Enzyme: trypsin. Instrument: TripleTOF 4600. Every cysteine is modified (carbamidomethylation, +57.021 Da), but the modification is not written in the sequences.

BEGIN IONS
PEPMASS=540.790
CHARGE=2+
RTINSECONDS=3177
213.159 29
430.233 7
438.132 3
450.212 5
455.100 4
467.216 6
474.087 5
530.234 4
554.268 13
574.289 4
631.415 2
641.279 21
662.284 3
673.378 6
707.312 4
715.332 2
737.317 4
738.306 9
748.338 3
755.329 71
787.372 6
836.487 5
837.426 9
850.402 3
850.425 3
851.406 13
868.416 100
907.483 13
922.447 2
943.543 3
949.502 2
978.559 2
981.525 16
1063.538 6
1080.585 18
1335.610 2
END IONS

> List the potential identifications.
VLINSSYER
Chance of being right: 99%

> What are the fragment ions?
m/z 213.159: b2
m/z 467.216: y3
m/z 641.279: y5
m/z 737.317: y6-H2O
m/z 738.306: y6-NH3
m/z 755.329: y6
m/z 850.402: y7-H2O
m/z 851.406: y7-NH3
m/z 868.416: y7

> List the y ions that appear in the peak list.
y3, y5, y6 and y7.

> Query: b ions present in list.
b2.

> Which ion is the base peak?
The peak at m/z 868.416 belongs to y7, i.e. the last 7 residues (INSSYER), charge 1+.

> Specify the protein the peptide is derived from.
AAA+ ATPase domain-containing protein (XELAEV_18031826mg, A0A974HG12), residues 705 to 713.